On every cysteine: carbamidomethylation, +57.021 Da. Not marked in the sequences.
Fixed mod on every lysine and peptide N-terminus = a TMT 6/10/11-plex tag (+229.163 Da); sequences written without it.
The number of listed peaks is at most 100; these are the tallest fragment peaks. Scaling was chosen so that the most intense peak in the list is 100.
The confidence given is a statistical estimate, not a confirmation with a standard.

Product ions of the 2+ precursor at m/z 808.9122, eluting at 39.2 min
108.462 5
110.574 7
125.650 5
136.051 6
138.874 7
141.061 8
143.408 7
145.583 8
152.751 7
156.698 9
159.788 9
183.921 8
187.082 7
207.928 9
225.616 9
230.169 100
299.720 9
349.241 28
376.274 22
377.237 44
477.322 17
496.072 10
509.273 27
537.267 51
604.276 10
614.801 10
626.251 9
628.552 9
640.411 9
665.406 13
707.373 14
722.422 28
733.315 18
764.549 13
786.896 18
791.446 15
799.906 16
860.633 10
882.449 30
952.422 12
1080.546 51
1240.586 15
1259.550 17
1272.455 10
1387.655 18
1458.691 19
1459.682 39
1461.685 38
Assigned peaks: 230.169 is whole tag; 349.241 is a1; 376.274 is y1; 377.237 is b1; 477.322 is y2; 509.273 is a2; 537.267 is b2; 665.406 is y4; 722.422 is y5; 799.906 is prec-18(2+); 882.449 is y6; 952.422 is b6; 1080.546 is y8; 1240.586 is y9
Peptide call: FCPTCGSTTK (99%)
PTMs: only the fixed ones; Elemental formula: C63[13C]8H115N15[15N]2O21S2; Theoretical neutral mass: 1615.8104 Da; Mass error: -0.3 ppm; Explained intensity: 53%; Backbone bonds with an ion: 7 of 9; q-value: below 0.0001; Taxon: Felis catus

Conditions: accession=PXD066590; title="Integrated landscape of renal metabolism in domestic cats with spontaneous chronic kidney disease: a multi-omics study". Material from Felis catus was analysed. Proteolytic enzyme: trypsin. MS instrument: Orbitrap Fusion Lumos.